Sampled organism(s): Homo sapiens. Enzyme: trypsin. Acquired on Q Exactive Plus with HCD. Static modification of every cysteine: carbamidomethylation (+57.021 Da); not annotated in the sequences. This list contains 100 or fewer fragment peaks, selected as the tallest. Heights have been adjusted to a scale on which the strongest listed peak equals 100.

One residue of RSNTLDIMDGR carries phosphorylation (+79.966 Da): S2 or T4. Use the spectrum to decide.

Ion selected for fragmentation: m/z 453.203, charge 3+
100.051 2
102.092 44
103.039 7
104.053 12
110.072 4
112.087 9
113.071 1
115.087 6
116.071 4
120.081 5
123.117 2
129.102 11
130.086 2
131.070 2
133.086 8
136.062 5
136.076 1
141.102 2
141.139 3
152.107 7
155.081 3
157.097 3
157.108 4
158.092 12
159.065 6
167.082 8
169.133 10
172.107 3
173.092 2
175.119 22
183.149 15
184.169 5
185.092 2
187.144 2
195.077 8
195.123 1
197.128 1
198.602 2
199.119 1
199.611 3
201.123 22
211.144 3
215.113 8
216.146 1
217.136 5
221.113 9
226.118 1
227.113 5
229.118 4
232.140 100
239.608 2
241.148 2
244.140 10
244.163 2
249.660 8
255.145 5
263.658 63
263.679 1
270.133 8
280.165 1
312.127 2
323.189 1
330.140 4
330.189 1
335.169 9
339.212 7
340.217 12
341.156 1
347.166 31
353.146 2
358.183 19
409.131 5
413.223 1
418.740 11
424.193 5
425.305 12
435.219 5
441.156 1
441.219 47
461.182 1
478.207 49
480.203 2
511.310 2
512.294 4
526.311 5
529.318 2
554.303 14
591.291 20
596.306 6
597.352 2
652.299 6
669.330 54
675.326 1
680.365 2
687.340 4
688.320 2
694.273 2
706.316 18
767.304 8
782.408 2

The evidence from b2 at 244.140 and b3 at 358.183 fits T4 and not S2. It sits on T4: RSNT[Phospho]LDIMDGR.

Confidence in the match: near certain, 99%
Peak annotations:
- 175.119: y1 +R
- 232.140: y2 +G
- 347.166: y3 +D
- 478.207: y4 +M
- 239.608: y4(2+)
- 591.291: y5 +I
- 706.316: y6 +D
- 244.140: b2 +RS
- 358.183: b3 +N
- 767.304: b6 +T[Phospho]LD
- 157.108: y1-H2O
- 158.092: y1-NH3
- 215.113: y2-NH3
- 330.140: y3-NH3
- 461.182: y4-NH3
- 227.113: b2-NH3
- 341.156: b3-NH3
- 441.219: b4-H3PO4
- 221.113: b4-H3PO4(2+)
- 554.303: b5-H3PO4
- 669.330: b6-H3PO4
- 335.169: b6-H3PO4(2+)
- 782.408: b7-H3PO4
- 216.146: a2
- 330.189: a3
- 201.123: LD-CO internal
- 229.118: LD internal
- 104.053: imm(M)
- 112.087: imm(R-NH3)